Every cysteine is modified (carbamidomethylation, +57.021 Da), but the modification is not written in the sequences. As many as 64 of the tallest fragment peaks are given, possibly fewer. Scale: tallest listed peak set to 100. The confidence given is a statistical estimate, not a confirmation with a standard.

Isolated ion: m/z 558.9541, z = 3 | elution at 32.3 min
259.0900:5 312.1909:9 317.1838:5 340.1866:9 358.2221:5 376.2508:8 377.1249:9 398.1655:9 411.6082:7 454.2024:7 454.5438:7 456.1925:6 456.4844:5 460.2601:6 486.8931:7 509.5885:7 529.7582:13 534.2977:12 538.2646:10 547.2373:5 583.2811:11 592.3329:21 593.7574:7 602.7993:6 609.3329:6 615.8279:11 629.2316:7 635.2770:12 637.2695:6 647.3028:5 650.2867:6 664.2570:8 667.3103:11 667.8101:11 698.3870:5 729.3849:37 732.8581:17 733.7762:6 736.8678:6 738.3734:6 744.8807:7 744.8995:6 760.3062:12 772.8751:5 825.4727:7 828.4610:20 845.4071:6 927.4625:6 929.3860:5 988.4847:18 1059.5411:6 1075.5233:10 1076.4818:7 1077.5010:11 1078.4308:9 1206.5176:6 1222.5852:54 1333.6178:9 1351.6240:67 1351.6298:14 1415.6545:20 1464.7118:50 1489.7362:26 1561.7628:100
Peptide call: IPLEFSCVHSETKK [99%]
Mods: only the fixed ones | Calculated monoisotopic mass: 1673.8447 Da | Mass error: -2.5 ppm | Intensity explained: 49% | Bonds covered: 10 of 13 | Measured neutral mass: 1673.840 Da | Order not shown by the fragments: S10-E11, T12-K14
Annotation:
259.0900 5 n/a
312.1909 9 n/a
317.1838 5 n/a
340.1866 9 internal-PLE
358.2221 5 n/a
376.2508 8 y3+
377.1249 9 n/a
398.1655 9 n/a
411.6082 7 n/a
454.2024 7 n/a
454.5438 7 n/a
456.1925 6 n/a
456.4844 5 n/a
460.2601 6 n/a
486.8931 7 n/a
509.5885 7 n/a
529.7582 13 n/a
534.2977 12 n/a
538.2646 10 y9++
547.2373 5 n/a
583.2811 11 n/a
592.3329 21 y5+
593.7574 7 n/a
602.7993 6 y10-H2O++
609.3329 6 n/a
615.8279 11 n/a
629.2316 7 n/a
635.2770 12 n/a
637.2695 6 n/a
647.3028 5 n/a
650.2867 6 n/a
664.2570 8 n/a
667.3103 11 y11-H2O++
667.8101 11 y11-NH3++
698.3870 5 n/a
729.3849 37 y6+
732.8581 17 y12++
733.7762 6 n/a
736.8678 6 n/a
738.3734 6 n/a
744.8807 7 n/a
744.8995 6 n/a
760.3062 12 n/a
772.8751 5 y13-NH3++
825.4727 7 n/a
828.4610 20 y7+
845.4071 6 n/a
927.4625 6 n/a
929.3860 5 n/a
988.4847 18 y8+
1059.5411 6 n/a
1075.5233 10 y9+
1076.4818 7 n/a
1077.5010 11 n/a
1078.4308 9 n/a
1206.5176 6 n/a
1222.5852 54 y10+
1333.6178 9 y11-H2O+
1351.6240 67 n/a
1351.6298 14 y11+
1415.6545 20 n/a
1464.7118 50 y12+
1489.7362 26 n/a
1561.7628 100 y13+

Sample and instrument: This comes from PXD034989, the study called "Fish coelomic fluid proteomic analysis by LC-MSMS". Proteolysis was carried out with trypsin. Instrument used: timsTOF Pro.